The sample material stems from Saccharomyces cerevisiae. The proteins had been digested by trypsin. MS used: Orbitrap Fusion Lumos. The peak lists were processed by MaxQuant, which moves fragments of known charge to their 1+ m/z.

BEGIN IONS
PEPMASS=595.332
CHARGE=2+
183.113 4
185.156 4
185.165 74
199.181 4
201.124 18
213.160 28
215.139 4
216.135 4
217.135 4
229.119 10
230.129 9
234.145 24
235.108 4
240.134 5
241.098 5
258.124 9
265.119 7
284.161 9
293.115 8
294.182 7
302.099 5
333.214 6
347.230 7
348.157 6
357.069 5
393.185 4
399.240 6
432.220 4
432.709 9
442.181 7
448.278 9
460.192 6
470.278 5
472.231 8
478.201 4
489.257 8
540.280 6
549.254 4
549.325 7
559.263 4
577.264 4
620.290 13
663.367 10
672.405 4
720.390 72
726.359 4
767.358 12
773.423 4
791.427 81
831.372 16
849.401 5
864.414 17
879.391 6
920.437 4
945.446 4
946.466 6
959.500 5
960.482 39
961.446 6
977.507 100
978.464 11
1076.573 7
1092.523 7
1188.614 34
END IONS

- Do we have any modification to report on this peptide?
  None to report.

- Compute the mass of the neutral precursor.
  1188.649 Da; that is (m/z − 1.00728) times 2.

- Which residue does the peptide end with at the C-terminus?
  K, lysine.

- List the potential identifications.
  LVWAGNTTISK (high)

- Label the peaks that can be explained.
  y2 234.145 | y3 347.230 | y4 448.278 | y5 549.325 | y6 663.367 | y7 720.390 | y8 791.427 | y9 977.507 | y9^2 489.257 | y10 1076.573 | b2 213.160 | b3 399.240 | b4 470.278 | y2-18 216.135 | y8-18 773.423 | y9-18 959.500 | y9-17 960.482 | a2 185.165 | int. IS-18 183.113 | int. IS 201.124 | int. TI 215.139 | int. WA-28 230.129 | int. WA 258.124

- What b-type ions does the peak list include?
  b2, b3 and b4.

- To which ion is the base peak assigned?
  m/z 977.507 is labelled y9, which refers to the last 9 residues (WAGNTTISK), charge 1+.